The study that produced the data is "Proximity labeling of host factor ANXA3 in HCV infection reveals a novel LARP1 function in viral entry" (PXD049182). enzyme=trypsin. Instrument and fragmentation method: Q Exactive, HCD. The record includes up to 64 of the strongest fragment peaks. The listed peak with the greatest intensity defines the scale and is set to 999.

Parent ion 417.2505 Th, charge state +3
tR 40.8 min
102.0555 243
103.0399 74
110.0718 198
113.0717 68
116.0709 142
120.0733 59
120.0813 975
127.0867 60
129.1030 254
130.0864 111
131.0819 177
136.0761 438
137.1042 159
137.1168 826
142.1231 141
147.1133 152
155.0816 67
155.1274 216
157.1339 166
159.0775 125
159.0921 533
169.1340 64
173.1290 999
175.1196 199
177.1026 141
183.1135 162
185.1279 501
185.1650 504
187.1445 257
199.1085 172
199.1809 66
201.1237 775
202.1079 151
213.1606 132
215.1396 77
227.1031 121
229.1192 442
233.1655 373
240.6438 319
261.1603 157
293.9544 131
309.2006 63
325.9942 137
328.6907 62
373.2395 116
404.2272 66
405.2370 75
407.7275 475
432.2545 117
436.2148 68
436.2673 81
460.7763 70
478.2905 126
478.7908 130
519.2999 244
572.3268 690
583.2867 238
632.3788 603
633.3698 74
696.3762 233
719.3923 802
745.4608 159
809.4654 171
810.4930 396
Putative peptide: IVEVLLM(+15.99)K(+8.01)DR(+10.01)
Est. probability: 35%
Peak annotations: 102.0555 immonium E, 185.1279 y1, 185.1650 a2, 213.1606 b2, 373.2395 y6-64^2+, 405.2370 y6^2+, 436.2673 y3, 519.2999 y8^2+, 696.3762 y5, 809.4654 y6